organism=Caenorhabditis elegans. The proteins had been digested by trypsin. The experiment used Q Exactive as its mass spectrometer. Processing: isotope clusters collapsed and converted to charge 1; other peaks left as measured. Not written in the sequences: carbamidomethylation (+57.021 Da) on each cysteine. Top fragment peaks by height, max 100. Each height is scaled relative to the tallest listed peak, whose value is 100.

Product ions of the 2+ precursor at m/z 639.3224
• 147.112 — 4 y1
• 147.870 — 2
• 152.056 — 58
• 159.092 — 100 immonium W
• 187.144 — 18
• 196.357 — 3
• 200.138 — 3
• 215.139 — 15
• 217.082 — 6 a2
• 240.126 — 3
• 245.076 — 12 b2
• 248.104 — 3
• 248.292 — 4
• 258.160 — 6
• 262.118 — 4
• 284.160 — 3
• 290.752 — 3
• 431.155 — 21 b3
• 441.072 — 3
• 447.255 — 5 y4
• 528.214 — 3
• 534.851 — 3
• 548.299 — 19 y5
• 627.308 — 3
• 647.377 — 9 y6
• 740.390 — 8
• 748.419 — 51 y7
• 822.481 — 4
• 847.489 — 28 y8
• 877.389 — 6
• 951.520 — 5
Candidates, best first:
1. DEWVTVTSNVK | 99%
Error: +0.2 ppm
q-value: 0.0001
From protein: Twitchin (unc-22, Q23551)
Taxon: Caenorhabditis elegans
Precursor neutral mass: 1276.630 Da
Stretches of unproven order: D1-E2, S8-V10